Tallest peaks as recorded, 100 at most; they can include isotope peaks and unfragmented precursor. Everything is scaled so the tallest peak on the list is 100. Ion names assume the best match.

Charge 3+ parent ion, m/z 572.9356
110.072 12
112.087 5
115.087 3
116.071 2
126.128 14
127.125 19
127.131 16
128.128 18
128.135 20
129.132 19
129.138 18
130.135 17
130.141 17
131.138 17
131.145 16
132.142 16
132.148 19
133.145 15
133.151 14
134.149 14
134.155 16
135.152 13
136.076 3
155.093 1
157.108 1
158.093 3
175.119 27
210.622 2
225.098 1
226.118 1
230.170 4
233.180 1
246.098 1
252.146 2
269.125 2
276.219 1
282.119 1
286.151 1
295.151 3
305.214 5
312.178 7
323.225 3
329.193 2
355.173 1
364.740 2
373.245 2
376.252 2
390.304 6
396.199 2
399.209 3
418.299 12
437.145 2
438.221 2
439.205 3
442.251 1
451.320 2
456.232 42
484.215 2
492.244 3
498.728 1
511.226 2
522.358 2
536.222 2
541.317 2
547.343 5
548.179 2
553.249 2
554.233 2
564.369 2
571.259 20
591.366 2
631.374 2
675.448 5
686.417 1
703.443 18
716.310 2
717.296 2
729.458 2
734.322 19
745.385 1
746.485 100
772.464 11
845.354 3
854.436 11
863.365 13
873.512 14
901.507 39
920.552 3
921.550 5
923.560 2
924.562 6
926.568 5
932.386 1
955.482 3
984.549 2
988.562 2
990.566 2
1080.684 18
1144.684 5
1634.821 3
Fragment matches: 110.072 = imm(H); 112.087 = imm(R-NH3); 126.128 = reporter ion; 127.125 = reporter ion; 127.131 = reporter ion; 128.128 = reporter ion; 128.135 = reporter ion; 129.132 = reporter ion; 129.138 = reporter ion; 130.135 = reporter ion; 130.141 = reporter ion; 131.138 = reporter ion; 131.145 = reporter ion; 132.142 = reporter ion; 132.148 = reporter ion; 133.145 = reporter ion; 133.151 = reporter ion; 134.149 = reporter ion; 134.155 = reporter ion; 135.152 = reporter ion; 136.076 = imm(Y); 157.108 = y(1)-H2O; 158.093 = y(1)-NH3; 175.119 = y(1); 225.098 = internal-SH; 282.119 = internal-GSH; 286.151 = internal-ER; 295.151 = y(2)-NH3; 305.214 = whole tag; 312.178 = y(2); 390.304 = a(1); 399.209 = y(3); 418.299 = b(1); 437.145 = internal-ERC[Trioxidation]; 438.221 = y(4)-H2O; 439.205 = y(4)-NH3; 456.232 = y(4); 492.244 = b(5)^2; 547.343 = b(2); 553.249 = y(5)-H2O; 554.233 = y(5)-NH3; 571.259 = y(5); 675.448 = a(3); 686.417 = b(3)-NH3; 703.443 = b(3); 716.310 = y(6)-H2O; 717.296 = y(6)-NH3; 734.322 = y(6); 845.354 = y(7)-H2O; 854.436 = b(4); 863.365 = y(7)
Best hit: [TMTpro]-IERC[Trioxidation]EYDGSHR (good)
Mods: a TMTpro tag on the N-terminus and trioxidation on C4
Formula: C63[13C]7H110N20[15N]2O26S
Precursor error: -0.5 ppm
Explained intensity: 66%
Bonds covered: 10 of 10
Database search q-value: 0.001
Protein: Prolow-density lipoprotein receptor-related protein 1 (LRP1, Q07954)
Taxon: Homo sapiens
Observed mass: 1715.785 Da
Stretches of unproven order: none

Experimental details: This one is from Homo sapiens. Digestion was done with trypsin. MS instrument: Q Exactive HF-X. Fragments with a clear isotope pattern were recalculated as singly charged ions.